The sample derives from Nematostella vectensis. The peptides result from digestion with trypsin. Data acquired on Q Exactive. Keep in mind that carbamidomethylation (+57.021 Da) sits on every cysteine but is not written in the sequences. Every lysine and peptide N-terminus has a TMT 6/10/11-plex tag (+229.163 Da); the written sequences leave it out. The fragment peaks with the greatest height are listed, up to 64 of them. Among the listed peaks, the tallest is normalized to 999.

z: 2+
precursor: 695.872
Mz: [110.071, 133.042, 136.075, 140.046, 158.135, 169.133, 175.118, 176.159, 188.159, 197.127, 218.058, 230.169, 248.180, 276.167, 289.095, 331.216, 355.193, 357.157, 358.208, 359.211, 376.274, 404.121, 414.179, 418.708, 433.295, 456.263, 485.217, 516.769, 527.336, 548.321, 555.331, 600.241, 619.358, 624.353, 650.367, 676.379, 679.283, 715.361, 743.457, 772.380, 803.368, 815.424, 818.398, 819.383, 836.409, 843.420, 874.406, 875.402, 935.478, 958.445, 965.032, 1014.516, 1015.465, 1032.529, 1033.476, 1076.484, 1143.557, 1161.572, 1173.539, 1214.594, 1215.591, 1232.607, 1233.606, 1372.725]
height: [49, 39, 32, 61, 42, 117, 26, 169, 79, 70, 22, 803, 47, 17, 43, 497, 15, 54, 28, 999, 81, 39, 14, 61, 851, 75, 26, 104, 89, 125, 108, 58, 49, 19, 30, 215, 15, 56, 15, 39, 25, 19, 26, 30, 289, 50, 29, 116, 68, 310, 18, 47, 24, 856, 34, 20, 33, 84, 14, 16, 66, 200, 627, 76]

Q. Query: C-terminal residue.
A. K (lysine).

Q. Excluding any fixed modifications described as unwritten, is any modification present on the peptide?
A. Modifications to report: none.

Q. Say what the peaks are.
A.
imm(C(cam)): 133.04
internal PV-CO: 169.13
internal PV: 197.13
internal CG: 218.06
intact tag: 230.17
internal CGA: 289.10
a1: 331.22
internal PVC: 357.16
b1: 359.21
y1: 376.27
internal CGAD: 404.12
internal PVCG: 414.18
y6^2: 418.71
y2: 433.30
b2: 456.26
internal PVCGA: 485.22
y8^2: 516.77
a3: 527.34
y3: 548.32
b3: 555.33
internal PVCGAD: 600.24
y4: 619.36
y5: 676.38
b4: 715.36
b5: 772.38
a6: 815.42
y6-H2O: 818.40
y6-NH3: 819.38
y6: 836.41
b6: 843.42
y7: 935.48
b7: 958.45
y8-H2O: 1014.52
b8: 1015.47
y8: 1032.53

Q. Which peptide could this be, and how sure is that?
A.
1. EPVCGADGK [very strong]

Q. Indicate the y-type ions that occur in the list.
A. y1, y2, y3, y4, y5, y6, y7 and y8.

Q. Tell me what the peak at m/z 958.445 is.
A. m/z 958.445 corresponds to b7, i.e. the first 7 residues (EPVCGAD), charge 1+.

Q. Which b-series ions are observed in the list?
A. b1, b2, b3, b4, b5, b6, b7 and b8.